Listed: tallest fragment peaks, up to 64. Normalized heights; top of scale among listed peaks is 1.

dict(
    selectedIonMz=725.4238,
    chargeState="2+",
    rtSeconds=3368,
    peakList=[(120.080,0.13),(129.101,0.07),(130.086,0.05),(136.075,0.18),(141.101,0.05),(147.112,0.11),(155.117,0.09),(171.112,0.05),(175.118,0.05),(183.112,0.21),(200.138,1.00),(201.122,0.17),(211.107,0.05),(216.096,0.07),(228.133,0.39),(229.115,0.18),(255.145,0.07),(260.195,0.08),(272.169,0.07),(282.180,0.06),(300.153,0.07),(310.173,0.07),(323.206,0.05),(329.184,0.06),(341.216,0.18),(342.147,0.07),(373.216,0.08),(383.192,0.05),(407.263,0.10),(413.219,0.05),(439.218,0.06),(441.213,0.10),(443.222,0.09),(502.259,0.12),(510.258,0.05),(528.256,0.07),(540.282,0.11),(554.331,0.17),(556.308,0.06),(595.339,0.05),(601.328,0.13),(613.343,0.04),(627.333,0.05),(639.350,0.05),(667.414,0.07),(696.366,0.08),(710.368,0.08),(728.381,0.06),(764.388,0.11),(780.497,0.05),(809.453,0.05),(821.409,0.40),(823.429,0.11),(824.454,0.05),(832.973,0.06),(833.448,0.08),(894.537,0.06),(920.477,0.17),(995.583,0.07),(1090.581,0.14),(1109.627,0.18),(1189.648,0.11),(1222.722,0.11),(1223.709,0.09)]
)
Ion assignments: 147.11 y1 | 260.20 y2 | 407.26 y3 | 554.33 y4 | 667.41 y5 | 780.50 y6 | 894.54 y7 | 995.58 y8 | 1109.63 y9 | 1222.72 y10 | 228.13 b2 | 341.22 b3 | 556.31 b5 | 129.10 y1-H2O | 130.09 y1-NH3 | 211.11 b2-NH3 | 323.21 b3-H2O | 200.14 a2 | 216.10 internal NT | 443.22 internal LNTN | 120.08 imm. F
What it could be:
#1 NLLNTNLLFFLK, probability 0.99
Modifications: none; Theoretical neutral mass: 1448.8391 Da; Error: -4.2 ppm; Intensity explained: 44%; Cleavages seen: 10 of 11; Order not fixed by the main ion series: N1-L2
Likely interfering peptide: EVVEAVTIVETPPM[Oxidation]VVVGIVGYVETPR, charge 4, m/z 725.39; its peaks: 175.12 y1 | 229.12 b2 | 272.17 y2 | 373.22 y3 | 502.26 y4 | 601.33 y5 | 627.33 b6 | 728.38 b7 | 764.39 y6 | 821.41 y7 | 920.48 y8 | 1090.58 y10 | 1189.65 y11

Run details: The digesting enzyme was trypsin. Which instrument and fragmentation? Orbitrap Exploris 480 and HCD.